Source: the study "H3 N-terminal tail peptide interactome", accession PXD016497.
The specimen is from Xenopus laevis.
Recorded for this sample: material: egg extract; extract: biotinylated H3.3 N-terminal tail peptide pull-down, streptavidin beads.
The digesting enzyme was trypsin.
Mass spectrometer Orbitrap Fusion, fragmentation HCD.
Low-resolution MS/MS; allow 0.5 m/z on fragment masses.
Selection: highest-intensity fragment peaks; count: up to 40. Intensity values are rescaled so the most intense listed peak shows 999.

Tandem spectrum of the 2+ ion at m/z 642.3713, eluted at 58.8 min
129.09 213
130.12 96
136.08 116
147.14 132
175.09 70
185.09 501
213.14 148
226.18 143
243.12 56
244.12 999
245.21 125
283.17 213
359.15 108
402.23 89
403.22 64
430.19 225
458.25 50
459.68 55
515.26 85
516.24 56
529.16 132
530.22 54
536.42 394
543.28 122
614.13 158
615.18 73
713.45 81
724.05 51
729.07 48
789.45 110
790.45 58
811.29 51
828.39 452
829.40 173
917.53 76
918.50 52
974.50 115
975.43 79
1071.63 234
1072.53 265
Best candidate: IVPGQFIAVDPK, probability 0.99
Formula: C61H98N14O16; Intensity explained: 57%; Bonds covered: 9 of 11; Order taken from the database: I1-V2, F6-I7
What each peak is:
y2	244.12
a2	185.09
y10^2+	536.42
y10	1071.63
y1-H2O	129.09
b2	213.14
y2-H2O	226.18
y5	529.16
y1	147.14
y9	974.50
y7	789.45
y3	359.15
y9 13C	975.43
y8	917.53
y7 13C	790.45
y5 13C	530.22
y8 13C	918.50
y4	458.25